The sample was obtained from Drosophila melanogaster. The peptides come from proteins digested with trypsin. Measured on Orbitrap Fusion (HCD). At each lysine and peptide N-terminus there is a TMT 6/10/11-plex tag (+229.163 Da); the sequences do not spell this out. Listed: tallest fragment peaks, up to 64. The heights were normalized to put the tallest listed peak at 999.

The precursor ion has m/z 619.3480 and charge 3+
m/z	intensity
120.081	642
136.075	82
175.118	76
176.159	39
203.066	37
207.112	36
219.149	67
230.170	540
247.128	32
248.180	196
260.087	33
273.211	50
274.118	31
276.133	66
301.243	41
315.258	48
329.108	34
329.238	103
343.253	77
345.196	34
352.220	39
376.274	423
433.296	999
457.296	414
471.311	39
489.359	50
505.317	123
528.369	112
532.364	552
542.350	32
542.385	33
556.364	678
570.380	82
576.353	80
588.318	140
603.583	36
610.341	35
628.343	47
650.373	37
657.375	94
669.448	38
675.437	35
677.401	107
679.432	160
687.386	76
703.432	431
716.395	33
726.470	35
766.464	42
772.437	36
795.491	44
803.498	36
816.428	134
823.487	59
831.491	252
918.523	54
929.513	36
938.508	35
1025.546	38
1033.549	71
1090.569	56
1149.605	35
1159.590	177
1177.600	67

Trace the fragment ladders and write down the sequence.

The precursor's neutral mass is 1855.022 Da, given m/z 619.3480 and charge 3+.

With water plus a proton (19.018) as the starting point, the y ladder from the C-terminus reads:
y1 376.274: +357.256 = K(+229.16)
y2 433.296: +57.022 = G
y3 532.364: +99.068 = V
y4 679.432: +147.068 = F
y5 766.464: +87.032 = S
y6 823.487: +57.023 = G
y7 938.508: +115.021 = D
y8 1025.546: +87.038 = S
Step from the last y ion to MH+: 830.48 = an open gap

Reading the b ions from the N-terminus, with a proton (1.007) as the start:
b1 329.238: +328.231 = V with the terminal +229.16
b2 457.296: +128.058 = Q
b3 556.364: +99.068 = V
b4 703.432: +147.068 = F
b5 831.491: +128.059 = Q
b6 918.523: +87.032 = S
b7 1033.549: +115.026 = D
b8 1090.569: +57.020 = G
b9 1177.600: +87.031 = S

The spectrum matches VQVFQSDGSFVGK, whose calculated mass is 1855.025 Da.

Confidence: near certain
Peak labels:
mz,ion
120.08,F immonium
203.07,SD internal
230.17,cleaved tag
260.09,SDG internal
276.13,FQ internal
301.24,a1
329.24,b1
376.27,y1
433.30,y2
457.30,b2
528.37,a3
532.36,y3
556.36,b3
675.44,a4
679.43,y4
703.43,b4
766.46,y5
803.50,a5
823.49,y6
831.49,b5
918.52,b6
938.51,y7
1025.55,y8
1033.55,b7
1090.57,b8
1149.61,a9
1159.59,b9-H2O
1177.60,b9